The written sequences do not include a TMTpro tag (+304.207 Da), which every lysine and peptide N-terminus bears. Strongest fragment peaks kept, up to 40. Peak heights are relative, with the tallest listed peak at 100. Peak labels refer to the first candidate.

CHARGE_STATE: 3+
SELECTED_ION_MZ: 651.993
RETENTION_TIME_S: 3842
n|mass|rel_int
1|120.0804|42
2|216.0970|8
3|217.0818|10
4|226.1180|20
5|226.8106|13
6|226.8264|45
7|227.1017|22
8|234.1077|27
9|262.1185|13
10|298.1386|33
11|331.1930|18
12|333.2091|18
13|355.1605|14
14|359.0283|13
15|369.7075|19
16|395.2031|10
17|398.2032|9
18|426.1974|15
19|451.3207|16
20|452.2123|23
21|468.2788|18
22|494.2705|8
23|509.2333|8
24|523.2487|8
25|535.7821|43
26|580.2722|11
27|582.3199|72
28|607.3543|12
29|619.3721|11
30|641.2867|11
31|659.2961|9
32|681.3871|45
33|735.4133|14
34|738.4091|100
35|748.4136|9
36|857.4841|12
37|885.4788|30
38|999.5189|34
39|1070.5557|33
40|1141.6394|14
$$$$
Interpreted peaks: 234.11 -> y2 +TN | 659.30 -> y7 | 468.28 -> b1 +Y | 582.32 -> b2 +N | 681.39 -> b3 +V | 738.41 -> b4 +G | 885.48 -> b5 +F | 999.52 -> b6 +N | 1070.56 -> b7 +A | 216.10 -> y2-H2O | 217.08 -> y2-NH3 | 641.29 -> y7-H2O | 857.48 -> a5 | 226.12 -> internal APG | 227.10 -> internal PE | 262.12 -> internal FN | 298.14 -> internal APE | 355.16 -> internal GAPE | 426.20 -> internal PEAGA | 452.21 -> internal PGAPE | 523.25 -> internal PGAPEA | 120.08 -> imm. F
Candidate: YNVGFNAPGAPEAGATN
ID confidence: almost certain
Next best: none
Molecular formula: C80[13C]7H129N21[15N]2O28; Bonds covered: 9 of 16; Protein match: Fimbrial protein pilA (pilA, Q6MNG6); Residues: 85-101; Observed mass: 1952.957 Da; Peptide ends: one end was not made by the enzyme

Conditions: The digestion used trypsin. Tandem mass spectra were obtained on Orbitrap Fusion Lumos.